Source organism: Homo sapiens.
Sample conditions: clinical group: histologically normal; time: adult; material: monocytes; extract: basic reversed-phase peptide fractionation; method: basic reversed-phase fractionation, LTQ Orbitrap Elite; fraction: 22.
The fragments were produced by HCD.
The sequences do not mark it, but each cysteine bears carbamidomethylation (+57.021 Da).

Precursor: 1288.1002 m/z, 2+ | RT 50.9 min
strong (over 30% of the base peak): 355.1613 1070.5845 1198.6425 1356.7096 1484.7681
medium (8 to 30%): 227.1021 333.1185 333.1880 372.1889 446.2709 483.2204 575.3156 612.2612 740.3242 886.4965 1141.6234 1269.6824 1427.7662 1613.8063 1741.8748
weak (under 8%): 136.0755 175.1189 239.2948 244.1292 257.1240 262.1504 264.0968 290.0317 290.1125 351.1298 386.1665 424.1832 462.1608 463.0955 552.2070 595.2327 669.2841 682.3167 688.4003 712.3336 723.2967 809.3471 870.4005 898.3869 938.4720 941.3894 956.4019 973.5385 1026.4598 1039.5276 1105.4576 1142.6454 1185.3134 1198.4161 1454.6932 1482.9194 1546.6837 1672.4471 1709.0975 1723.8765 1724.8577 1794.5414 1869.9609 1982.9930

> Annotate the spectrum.
136.08 [immonium Y], 175.12 [y1], 227.10 [internal EP], 257.12 [internal QQ], 262.15 [y2], 264.10 [b2], 333.12 [b3-H2O], 333.19 [y3], 351.13 [b3], 355.16 [internal PEQ], 386.17 [internal EQQ], 446.27 [y4], 462.16 [b4-H2O], 483.22 [internal PEQQ], 575.32 [y5], 612.26 [internal PEQQE], 669.28 [internal PEQQEG], 688.40 [y6], 886.50 [y8], 973.54 [y9], 1070.58 [y10], 1141.62 [y11], 1198.64 [y12], 1269.68 [y13], 1356.71 [y14], 1427.77 [y15], 1484.77 [y16], 1613.81 [y17], 1723.88 [y18-H2O], 1724.86 [y18-NH3], 1741.87 [y18]

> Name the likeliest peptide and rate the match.
(+43.01)-GYSEPEQQEGASAGAPSPTLELASR (prob. 99%)

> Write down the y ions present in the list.
y1, y2, y3, y4, y5, y6, y8, y9, y10, y11, y12, y13, y14, y15, y16, y17 and y18.

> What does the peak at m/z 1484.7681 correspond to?
m/z 1484.7681 is y16: the last 16 residues (GASAGAPSPTLELASR), charge 1+.

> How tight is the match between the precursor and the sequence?
The computed m/z is 1288.0990; the error is therefore +0.9 ppm.

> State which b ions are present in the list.
b2 and b3.